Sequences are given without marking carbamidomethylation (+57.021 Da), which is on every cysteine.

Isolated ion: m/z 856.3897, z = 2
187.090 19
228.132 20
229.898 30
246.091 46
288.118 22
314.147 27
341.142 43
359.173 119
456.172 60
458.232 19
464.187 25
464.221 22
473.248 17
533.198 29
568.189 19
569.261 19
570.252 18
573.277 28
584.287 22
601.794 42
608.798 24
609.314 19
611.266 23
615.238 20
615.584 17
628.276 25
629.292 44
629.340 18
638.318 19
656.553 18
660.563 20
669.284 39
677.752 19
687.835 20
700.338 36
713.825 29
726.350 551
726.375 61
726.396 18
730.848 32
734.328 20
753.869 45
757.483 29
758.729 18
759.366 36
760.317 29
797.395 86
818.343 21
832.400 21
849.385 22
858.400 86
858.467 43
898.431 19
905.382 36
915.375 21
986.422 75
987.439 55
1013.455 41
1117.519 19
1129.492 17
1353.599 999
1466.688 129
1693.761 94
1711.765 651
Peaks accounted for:
288.118: y3
629.292: y6
726.350: y7
797.395: y8
898.431: y9
1013.455: y10
1353.599: y13
1466.688: y14
246.091: b3
359.173: b4
584.287: b6
915.375: b9
986.422: b10
1711.765: p
341.142: PQD internal
456.172: PQDD internal
Match: GGMLPQDDTAPGQRPGD, 99%
Modifications: none; Elemental formula: C69H110N22O27S; Error: +1.0 ppm; Share of listed intensity explained: 68%; Cleavages seen: 9 of 16; Protein match: Beta-barrel assembly machine (BAM) protein BamE (bamE, A0A0H3C826); Specificity: one end was not made by the enzyme

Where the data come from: Sample from Caulobacter vibrioides NA1000. Experimental condition: strain: NA1000; medium: PYE. Digest: trypsin. Measurements were performed with timsTOF Pro as the instrument.